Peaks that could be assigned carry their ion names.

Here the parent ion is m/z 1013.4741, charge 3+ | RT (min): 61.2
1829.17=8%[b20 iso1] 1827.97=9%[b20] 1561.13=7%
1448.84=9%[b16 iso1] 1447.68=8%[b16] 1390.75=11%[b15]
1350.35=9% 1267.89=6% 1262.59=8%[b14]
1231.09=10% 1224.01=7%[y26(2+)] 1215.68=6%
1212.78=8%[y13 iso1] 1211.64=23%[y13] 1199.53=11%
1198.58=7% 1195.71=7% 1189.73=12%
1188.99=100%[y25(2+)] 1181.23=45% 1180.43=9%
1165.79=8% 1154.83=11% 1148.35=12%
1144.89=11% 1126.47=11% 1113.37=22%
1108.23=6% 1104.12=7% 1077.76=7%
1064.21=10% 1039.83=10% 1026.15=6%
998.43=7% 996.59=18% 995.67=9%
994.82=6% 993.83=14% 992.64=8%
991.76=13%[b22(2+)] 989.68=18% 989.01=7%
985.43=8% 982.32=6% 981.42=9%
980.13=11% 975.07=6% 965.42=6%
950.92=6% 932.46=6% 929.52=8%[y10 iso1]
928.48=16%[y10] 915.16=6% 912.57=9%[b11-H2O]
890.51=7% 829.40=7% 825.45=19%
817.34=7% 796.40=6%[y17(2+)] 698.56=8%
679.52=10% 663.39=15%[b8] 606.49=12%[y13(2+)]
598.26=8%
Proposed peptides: {"GLP[Oxidation]GPPGAP[Oxidation]GPQGFQGPPGEPGEP[Oxidation]GGSGPMGPR": "30%", "GLP[Oxidation]GPPGAPGP[Oxidation]QGFQGPPGEPGEP[Oxidation]GGSGPMGPR": "5%"}
Observed mass: 3037.400 Da

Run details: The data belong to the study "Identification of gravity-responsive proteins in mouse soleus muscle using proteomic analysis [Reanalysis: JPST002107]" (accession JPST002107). Derived from Mus musculus. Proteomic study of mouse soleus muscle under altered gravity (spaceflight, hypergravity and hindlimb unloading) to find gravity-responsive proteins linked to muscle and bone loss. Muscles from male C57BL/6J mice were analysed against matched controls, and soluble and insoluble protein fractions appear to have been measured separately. The sample: strain: C57BL/6J; material: soleus muscle; treatment: hypergravity. Proteolysis was carried out with trypsin. What were the spectra measured on? LTQ Orbitrap Elite. Expect fragment mass errors of up to 0.5 m/z.